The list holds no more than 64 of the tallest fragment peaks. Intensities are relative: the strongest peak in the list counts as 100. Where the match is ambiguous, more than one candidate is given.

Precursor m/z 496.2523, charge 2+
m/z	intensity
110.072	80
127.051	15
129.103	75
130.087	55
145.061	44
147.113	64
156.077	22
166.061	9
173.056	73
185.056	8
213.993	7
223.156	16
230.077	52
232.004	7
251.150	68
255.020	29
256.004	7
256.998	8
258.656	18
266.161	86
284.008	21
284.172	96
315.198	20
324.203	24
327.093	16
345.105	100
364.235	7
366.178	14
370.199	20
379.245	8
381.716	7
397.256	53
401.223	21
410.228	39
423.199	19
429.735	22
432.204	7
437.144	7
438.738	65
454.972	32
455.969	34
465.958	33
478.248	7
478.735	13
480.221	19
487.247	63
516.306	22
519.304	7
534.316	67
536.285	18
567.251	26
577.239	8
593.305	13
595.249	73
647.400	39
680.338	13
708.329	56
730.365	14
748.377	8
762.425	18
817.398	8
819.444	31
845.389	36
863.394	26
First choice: DGGDIHIHK, very high, 99%
Elemental formula: C42H66N14O14 | Calculated mass: 990.4883 Da | Mass error: +1.8 ppm | Explained intensity: 78% | Bonds covered: 8 of 8 | Protein's organism: Homo sapiens | Measured neutral mass: 990.490 Da | Residues the ladder does not order: none
Labelled peaks:
110.072	80	imm(H)
127.051	15	unassigned
129.103	75	y1-H2O
130.087	55	y1-NH3
145.061	44	a2
147.113	64	y1
156.077	22	unassigned
166.061	9	unassigned
173.056	73	b2
185.056	8	unassigned
213.993	7	unassigned
223.156	16	int IH-CO
230.077	52	b3
232.004	7	unassigned
251.150	68	int IH
255.020	29	unassigned
256.004	7	unassigned
256.998	8	unassigned
258.656	18	unassigned
266.161	86	y2-H2O
284.008	21	unassigned
284.172	96	y2
315.198	20	unassigned
324.203	24	y5^2
327.093	16	b4-H2O
345.105	100	b4
364.235	7	int IHI
366.178	14	int DIH
370.199	20	unassigned
379.245	8	y3-H2O
381.716	7	y6^2
397.256	53	y3
401.223	21	y7-H2O^2
410.228	39	y7^2
423.199	19	b8^2
429.735	22	y8-H2O^2
432.204	7	unassigned
437.144	7	unassigned
438.738	65	y8^2
454.972	32	unassigned
455.969	34	unassigned
465.958	33	unassigned
478.248	7	unassigned
478.735	13	unassigned
480.221	19	unassigned
487.247	63	precursor-H2O^2
516.306	22	y4-H2O
519.304	7	unassigned
534.316	67	y4
536.285	18	unassigned
567.251	26	a6
577.239	8	b6-H2O
593.305	13	unassigned
595.249	73	b6
647.400	39	y5
680.338	13	a7
708.329	56	b7
730.365	14	unassigned
748.377	8	unassigned
762.425	18	y6
817.398	8	a8
819.444	31	y7
845.389	36	b8
863.394	26	unassigned

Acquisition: Sample origin: Homo sapiens. Fragmentation method: HCD.